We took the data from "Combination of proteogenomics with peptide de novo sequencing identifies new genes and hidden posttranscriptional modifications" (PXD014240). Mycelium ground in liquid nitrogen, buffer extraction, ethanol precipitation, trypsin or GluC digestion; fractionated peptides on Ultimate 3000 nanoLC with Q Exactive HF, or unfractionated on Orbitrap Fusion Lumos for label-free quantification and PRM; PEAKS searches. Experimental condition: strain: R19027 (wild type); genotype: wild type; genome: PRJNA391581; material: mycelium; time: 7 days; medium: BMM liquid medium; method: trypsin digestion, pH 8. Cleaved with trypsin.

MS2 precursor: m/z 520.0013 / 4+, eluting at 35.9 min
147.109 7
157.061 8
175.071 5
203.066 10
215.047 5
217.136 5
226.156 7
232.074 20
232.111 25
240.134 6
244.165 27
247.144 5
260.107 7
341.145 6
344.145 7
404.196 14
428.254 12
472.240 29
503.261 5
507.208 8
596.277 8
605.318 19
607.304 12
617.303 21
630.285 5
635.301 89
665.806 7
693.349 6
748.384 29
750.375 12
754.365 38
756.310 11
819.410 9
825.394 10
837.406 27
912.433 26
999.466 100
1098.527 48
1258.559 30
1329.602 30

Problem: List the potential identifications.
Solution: KN(+0.98)DIYIAC(+57.02)VSSAHNVC(+57.02)PK
Probability: 0.95

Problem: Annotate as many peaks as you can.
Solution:
* 244.165 = y2
* 404.196 = y3
* 503.261 = y4
* 617.303 = y5
* 754.365 = y6
* 825.394 = y7
* 912.433 = y8
* 999.466 = y9
* 1098.527 = y10
* 1258.559 = y11
* 1329.602 = y12
* 472.240 = b4
* 635.301 = b5
* 748.384 = b6
* 819.410 = b7
* 837.406 = b15^2
* 226.156 = y2-H2O
* 341.145 = b3-H2O
* 607.304 = a5
* 157.061 = internal SS-H2O
* 175.071 = internal SS
* 232.074 = internal AC(+57.02)
* 232.111 = internal C(+57.02)V-CO
* 260.107 = internal C(+57.02)V
* 344.145 = internal N(+0.98)DI
* 507.208 = internal N(+0.98)DIY

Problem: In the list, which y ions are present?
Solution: y2, y3, y4, y5, y6, y7, y8, y9, y10, y11 and y12.

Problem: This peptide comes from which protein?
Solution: Rab GDP dissociation inhibitor (SMACR_01701, A0A8S9A132), residues 349 to 366.

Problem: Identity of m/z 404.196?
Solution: At m/z 404.196: y3, corresponding to the last 3 residues (CPK), charge 1+.